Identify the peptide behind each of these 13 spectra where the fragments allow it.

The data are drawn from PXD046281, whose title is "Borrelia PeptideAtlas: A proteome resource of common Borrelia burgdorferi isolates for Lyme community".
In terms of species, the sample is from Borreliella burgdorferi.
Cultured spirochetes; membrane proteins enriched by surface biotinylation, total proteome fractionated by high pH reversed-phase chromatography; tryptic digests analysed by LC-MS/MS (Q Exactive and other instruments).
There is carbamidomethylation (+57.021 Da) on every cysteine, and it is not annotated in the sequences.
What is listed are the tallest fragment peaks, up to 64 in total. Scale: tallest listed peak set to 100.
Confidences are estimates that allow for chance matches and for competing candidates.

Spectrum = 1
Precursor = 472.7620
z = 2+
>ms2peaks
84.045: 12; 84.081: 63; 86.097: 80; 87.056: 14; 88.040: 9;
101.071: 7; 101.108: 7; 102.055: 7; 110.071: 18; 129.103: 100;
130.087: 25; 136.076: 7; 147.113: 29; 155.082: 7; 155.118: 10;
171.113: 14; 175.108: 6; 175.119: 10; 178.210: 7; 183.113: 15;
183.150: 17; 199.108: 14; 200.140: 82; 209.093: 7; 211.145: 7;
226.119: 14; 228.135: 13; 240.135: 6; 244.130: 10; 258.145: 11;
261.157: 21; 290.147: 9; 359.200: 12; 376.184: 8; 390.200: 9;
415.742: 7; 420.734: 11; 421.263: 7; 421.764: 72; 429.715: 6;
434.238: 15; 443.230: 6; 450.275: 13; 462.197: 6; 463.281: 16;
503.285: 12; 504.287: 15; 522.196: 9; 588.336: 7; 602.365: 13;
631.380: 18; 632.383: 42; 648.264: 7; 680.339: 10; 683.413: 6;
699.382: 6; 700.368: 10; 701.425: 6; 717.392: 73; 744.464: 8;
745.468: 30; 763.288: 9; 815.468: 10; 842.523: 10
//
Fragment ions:
y1 +K: 147.11
y2 +N: 261.16
y6: 717.39
y6(2+): 359.20
y7(2+) +L: 415.74
b2 +NL: 228.14
y1-18: 129.10
y1-17: 130.09
y2-17: 244.13
y6-17: 700.37
a1: 87.06
a2: 200.14
imm K-17: 84.08
imm L/I: 86.10
imm K: 101.11
Best hit: NLKN(+0.98)NVNK
Conf.: 50%
Close rivals: NLKNN(+0.98)VNK (confidence 45%)
The fragments leave the site open.
Measured neutral mass: 943.509 Da

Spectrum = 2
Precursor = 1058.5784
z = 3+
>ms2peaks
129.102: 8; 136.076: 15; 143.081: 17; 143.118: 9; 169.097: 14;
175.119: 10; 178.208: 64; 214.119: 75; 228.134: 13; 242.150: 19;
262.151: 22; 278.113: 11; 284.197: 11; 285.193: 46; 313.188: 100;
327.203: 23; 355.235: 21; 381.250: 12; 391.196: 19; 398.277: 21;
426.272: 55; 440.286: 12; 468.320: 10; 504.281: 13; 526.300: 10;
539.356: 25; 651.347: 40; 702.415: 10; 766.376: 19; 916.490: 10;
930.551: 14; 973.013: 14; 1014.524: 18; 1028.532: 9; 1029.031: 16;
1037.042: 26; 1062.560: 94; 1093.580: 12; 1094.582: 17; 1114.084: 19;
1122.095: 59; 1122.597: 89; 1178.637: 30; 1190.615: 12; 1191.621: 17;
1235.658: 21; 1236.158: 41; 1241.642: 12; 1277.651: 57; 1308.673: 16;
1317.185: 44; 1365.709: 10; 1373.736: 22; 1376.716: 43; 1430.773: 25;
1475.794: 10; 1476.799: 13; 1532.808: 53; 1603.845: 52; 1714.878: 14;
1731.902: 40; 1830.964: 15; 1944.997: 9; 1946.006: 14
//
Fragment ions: -
Best hit: none found
Measured neutral mass: 3172.713 Da

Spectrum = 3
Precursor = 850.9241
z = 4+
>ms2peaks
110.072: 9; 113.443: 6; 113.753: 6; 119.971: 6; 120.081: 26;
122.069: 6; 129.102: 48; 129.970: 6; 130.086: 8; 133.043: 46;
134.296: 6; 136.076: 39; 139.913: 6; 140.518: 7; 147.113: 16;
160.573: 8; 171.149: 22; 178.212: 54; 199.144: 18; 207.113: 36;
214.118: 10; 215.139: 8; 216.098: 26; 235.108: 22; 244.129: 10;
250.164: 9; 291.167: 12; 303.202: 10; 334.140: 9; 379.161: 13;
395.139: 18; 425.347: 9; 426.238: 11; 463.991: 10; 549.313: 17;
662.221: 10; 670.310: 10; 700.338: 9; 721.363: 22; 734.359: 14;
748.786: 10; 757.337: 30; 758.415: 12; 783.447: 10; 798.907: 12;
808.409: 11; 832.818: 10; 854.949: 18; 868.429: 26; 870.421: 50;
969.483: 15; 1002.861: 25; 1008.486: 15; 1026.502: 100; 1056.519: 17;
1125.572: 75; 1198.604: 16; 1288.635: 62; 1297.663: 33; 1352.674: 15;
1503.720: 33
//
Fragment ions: -
Best hit: unassigned
Measured neutral mass: 3399.667 Da

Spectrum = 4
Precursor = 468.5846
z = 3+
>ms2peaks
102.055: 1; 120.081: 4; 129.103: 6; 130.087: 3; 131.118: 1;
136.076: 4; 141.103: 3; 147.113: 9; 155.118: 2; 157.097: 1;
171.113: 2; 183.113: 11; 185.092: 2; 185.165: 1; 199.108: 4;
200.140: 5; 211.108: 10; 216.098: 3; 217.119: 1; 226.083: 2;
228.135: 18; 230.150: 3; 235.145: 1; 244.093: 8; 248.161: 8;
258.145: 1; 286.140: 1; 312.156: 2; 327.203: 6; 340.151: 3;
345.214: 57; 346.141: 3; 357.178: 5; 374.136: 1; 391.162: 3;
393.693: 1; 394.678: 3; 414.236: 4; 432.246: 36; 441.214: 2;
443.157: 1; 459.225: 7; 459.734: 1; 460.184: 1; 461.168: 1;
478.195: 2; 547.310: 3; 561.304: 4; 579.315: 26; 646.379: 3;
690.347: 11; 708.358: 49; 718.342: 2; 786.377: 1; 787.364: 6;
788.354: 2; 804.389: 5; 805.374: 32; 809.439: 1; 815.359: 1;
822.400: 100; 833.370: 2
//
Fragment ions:
y1 +K: 147.11
y2 +T: 248.16
y3 +P: 345.21
y4 +S: 432.25
y5 +F: 579.32
y6 +E: 708.36
y7 +N: 822.40
b4(2+): 235.15
y1-18: 129.10
y1-17: 130.09
y2-18: 230.15
y3-18: 327.20
y4-18: 414.24
y5-18: 561.30
y6-18: 690.35
y7-18: 804.39
y7-17: 805.37
y8-17(2+): 459.73
internal SP-28: 157.10
internal PT-28: 171.11
internal SP: 185.09
internal PT: 199.11
internal IN-28: 200.14
internal NE-28: 216.10
internal NE-18: 226.08
internal IN: 228.14
internal NE: 244.09
internal SPT: 286.14
internal INE: 357.18
internal NEF: 391.16
internal NEFS: 478.20
imm E: 102.06
imm F: 120.08
Best hit: (+42.01)-VAQKINEFSPTK
Conf.: 90%
Formula: C63H102N16O20; Explained intensity: 84%; Measured neutral mass: 1402.732 Da

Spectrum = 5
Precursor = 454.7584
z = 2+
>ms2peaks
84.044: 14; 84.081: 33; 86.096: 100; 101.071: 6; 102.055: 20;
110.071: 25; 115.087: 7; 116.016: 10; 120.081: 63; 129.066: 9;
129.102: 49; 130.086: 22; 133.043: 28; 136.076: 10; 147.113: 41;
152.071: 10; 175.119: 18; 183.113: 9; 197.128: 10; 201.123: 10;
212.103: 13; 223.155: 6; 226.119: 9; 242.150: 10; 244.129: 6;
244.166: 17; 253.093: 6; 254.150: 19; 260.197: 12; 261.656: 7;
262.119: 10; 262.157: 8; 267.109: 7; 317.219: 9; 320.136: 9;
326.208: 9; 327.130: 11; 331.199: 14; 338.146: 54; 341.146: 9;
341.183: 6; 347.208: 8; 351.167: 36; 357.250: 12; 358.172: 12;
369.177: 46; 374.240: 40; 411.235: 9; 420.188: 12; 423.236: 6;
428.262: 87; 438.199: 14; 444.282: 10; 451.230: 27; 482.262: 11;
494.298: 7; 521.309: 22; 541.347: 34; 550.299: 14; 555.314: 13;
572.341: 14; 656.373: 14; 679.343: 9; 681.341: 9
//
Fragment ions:
y1 +K: 147.11
y2 +P: 244.17
y3 +I: 357.25
b3 +(+42.01)-NLA: 341.18
y1-18: 129.10
y1-17: 130.09
b4-17: 438.20
a1: 129.07
a2: 242.15
imm K-17: 84.08
imm L/I: 86.10
Best hit: (+42.01)-NLANPIPK
Conf.: 90%
Formula: C41H69N11O12; Explained intensity: 26%; Measured neutral mass: 907.502 Da

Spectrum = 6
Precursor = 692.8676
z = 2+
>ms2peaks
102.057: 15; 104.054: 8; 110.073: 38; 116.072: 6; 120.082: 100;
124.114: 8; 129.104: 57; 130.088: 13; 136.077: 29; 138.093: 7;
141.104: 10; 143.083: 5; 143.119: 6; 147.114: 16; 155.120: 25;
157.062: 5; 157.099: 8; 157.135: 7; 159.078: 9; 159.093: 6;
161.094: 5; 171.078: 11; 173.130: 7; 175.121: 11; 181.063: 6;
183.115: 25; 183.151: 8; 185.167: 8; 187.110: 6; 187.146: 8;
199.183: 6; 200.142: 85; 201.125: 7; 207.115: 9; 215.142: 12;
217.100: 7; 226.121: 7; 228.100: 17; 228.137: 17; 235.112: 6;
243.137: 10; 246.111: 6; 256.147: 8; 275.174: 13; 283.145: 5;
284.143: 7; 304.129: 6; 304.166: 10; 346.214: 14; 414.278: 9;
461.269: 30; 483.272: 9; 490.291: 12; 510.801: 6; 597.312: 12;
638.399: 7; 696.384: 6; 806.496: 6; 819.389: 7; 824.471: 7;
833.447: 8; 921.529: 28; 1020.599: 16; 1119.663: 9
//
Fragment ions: -
Best hit: no confident match
Measured neutral mass: 1383.721 Da

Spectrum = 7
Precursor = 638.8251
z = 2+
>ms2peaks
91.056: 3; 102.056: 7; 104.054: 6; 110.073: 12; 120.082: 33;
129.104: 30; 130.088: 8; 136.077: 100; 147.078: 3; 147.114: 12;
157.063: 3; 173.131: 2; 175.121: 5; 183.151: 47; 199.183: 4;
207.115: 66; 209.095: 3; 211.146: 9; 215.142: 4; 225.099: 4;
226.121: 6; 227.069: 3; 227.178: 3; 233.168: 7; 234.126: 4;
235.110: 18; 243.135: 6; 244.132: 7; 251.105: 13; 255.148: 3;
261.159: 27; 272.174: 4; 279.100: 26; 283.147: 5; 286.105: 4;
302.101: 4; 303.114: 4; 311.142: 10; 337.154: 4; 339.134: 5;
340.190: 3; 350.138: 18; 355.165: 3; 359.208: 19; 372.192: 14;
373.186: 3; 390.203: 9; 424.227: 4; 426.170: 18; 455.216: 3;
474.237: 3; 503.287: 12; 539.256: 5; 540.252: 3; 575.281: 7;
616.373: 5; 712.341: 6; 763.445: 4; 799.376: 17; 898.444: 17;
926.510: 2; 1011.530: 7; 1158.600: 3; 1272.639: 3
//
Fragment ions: -
Best hit: not identified
Measured neutral mass: 1275.636 Da

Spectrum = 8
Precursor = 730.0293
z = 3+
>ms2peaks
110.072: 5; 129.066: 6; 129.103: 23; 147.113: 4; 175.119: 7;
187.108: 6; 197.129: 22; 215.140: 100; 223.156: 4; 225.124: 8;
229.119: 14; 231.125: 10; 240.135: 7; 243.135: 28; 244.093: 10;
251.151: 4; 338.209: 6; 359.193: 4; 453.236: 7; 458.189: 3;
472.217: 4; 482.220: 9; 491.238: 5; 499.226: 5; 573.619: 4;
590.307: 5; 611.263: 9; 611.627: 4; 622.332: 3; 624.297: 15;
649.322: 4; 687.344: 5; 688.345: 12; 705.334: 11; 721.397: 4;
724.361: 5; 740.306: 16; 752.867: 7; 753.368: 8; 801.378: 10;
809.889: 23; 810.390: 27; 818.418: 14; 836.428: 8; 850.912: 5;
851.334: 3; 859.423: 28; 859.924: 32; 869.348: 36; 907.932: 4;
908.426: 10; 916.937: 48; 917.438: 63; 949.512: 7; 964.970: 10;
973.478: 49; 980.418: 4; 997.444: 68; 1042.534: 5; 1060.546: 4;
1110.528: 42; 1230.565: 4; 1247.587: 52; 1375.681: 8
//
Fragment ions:
y1 +R: 175.12
y3 +CF: 482.22
y4 +E: 611.26
y5 +E: 740.31
y6 +E: 869.35
y7 +K: 997.44
y7(2+): 499.23
y8 +I: 1110.53
y9 +H: 1247.59
y9(2+): 624.30
y10 +K: 1375.68
y10(2+): 688.35
y11(2+) +E: 752.87
y12(2+) +N: 809.89
y13(2+) +V: 859.42
y14(2+) +D: 916.94
y14(3+): 611.63
y15(2+) +L: 973.48
y15(3+): 649.32
b2 +EI: 243.14
y6-18: 851.33
y7-17: 980.42
y9-17: 1230.57
y12-17(2+): 801.38
y13-17(2+): 850.91
y14-18(2+): 907.93
y14-17(2+): 908.43
y15-17(2+): 964.97
b2-18: 225.12
b3-18: 338.21
b4-18: 453.24
b9-18: 1060.55
a2: 215.14
precursor-17(3+): 724.36
internal HI-28: 223.16
internal LD: 229.12
internal NE: 244.09
internal HI: 251.15
internal DVNE: 458.19
imm H: 110.07
y11(2+) 13C: 753.37
y12(2+) 13C: 810.39
y13(2+) 13C: 859.92
y14(2+) 13C: 917.44
Best hit: EILDVNEKHIKEEECFR
Conf.: 99%
Formula: C94H150N26O32S; Explained intensity: 84%; Measured neutral mass: 2187.066 Da

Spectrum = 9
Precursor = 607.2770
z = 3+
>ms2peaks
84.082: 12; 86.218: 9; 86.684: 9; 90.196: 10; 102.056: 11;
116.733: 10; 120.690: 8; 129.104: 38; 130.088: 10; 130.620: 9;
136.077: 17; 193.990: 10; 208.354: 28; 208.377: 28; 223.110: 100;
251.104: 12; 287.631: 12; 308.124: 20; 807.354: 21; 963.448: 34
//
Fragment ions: -
Best hit: no confident match
Measured neutral mass: 1818.809 Da

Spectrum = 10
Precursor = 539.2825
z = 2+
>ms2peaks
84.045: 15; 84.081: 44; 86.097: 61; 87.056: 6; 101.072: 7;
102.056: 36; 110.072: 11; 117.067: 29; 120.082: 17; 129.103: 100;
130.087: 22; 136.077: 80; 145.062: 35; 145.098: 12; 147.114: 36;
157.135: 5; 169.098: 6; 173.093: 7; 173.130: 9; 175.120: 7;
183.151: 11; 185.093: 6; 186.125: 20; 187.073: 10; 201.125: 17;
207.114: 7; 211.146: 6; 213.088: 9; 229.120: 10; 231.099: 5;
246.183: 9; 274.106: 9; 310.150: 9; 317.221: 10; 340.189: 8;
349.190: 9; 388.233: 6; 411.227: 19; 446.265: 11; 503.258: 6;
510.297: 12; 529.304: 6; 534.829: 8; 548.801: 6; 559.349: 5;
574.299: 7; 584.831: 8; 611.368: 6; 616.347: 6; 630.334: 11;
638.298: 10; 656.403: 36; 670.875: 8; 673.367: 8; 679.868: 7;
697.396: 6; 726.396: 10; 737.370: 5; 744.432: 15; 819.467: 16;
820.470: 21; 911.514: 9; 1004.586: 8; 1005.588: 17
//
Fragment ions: -
Best hit: not identified
Measured neutral mass: 1076.550 Da

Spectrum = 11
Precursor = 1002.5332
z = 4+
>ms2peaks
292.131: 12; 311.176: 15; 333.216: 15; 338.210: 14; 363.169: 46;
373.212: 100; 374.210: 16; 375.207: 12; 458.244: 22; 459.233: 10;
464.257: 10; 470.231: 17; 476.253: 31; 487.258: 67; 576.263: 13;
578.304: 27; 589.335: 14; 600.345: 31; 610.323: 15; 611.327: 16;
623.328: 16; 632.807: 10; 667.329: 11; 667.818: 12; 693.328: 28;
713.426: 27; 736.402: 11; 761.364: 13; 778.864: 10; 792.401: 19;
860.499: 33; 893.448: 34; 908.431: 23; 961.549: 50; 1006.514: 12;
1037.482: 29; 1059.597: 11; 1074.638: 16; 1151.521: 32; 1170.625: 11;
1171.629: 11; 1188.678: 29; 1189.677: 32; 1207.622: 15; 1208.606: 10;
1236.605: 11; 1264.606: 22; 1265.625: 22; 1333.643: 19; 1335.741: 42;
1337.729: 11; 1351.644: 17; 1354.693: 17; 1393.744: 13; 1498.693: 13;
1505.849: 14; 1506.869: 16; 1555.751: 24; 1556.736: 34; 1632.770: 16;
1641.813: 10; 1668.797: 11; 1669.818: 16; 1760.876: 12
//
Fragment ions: -
Best hit: not identified
Measured neutral mass: 4006.104 Da

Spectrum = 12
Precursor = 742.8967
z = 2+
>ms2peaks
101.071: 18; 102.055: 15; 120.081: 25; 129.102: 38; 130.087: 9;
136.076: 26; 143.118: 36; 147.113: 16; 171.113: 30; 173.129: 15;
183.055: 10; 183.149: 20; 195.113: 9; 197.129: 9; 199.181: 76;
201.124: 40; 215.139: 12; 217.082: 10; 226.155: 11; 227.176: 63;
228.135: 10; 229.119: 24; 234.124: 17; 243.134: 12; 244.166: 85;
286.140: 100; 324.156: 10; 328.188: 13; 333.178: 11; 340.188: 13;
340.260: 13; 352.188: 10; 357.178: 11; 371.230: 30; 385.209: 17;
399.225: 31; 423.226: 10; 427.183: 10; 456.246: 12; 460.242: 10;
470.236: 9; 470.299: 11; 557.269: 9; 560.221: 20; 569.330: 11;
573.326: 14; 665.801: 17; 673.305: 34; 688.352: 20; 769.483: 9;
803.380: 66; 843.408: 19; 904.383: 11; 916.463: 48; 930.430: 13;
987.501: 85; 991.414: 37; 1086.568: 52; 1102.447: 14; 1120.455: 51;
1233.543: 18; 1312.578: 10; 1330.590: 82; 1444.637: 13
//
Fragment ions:
y1 +K: 147.11
y2 +P: 244.17
y4 +TD: 460.24
y5 +L: 573.33
y6 +D: 688.35
y7 +N(+0.98): 803.38
y8 +I: 916.46
y9 +A: 987.50
y10 +V: 1086.57
b2 +GI: 171.11
b3 +D: 286.14
b4 +I: 399.23
b6 +VA: 569.33
y1-18: 129.10
y1-17: 130.09
y2-18: 226.16
a2: 143.12
a4: 371.23
internal DIV: 328.19
Best hit: GIDIVAIN(+0.98)DLTDPK
Conf.: 99%
Formula: C65H109N15O24; Explained intensity: 44%; Measured neutral mass: 1483.779 Da

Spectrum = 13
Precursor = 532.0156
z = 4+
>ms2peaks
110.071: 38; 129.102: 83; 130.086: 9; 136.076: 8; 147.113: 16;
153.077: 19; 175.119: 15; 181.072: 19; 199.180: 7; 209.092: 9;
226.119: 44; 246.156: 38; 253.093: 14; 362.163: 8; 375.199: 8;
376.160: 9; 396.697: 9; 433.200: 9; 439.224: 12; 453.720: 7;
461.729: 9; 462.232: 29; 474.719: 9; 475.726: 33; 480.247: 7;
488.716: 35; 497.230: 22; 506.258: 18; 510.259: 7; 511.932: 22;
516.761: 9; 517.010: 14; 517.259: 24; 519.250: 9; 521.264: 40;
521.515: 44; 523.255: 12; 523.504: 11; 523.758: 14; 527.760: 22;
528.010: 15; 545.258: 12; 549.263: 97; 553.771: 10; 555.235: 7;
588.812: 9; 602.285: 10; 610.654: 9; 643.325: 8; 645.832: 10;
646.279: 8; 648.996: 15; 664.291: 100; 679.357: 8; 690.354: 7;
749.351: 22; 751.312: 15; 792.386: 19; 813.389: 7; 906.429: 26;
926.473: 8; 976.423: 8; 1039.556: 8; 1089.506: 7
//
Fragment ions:
y1 +R: 175.12
y2 +A: 246.16
y3 +E: 375.20
y4 +S: 462.23
y5 +S: 549.26
y6 +D: 664.29
y7 +K: 792.39
y7(2+): 396.70
y8 +N: 906.43
y8(2+): 453.72
y9(2+) +L: 510.26
y12(2+) +PQL: 679.36
b9(2+): 553.77
y6-18: 646.28
b9-17: 1089.51
precursor-17(4+): 527.76
internal PQ: 226.12
imm H: 110.07
precursor-17(4+) 13C: 528.01
Best hit: (+42.01)-HDTSRQ(+0.98)PQLLNKDSSEAR
Conf.: 75%
Close rivals: (+42.01)-HDTSRQPQLLNKDSSEAR picked at isotope +1 (confidence 10%)
A deamidated peptide is hard to tell from a heavier isotope of the unmodified one.
Measured neutral mass: 2124.033 Da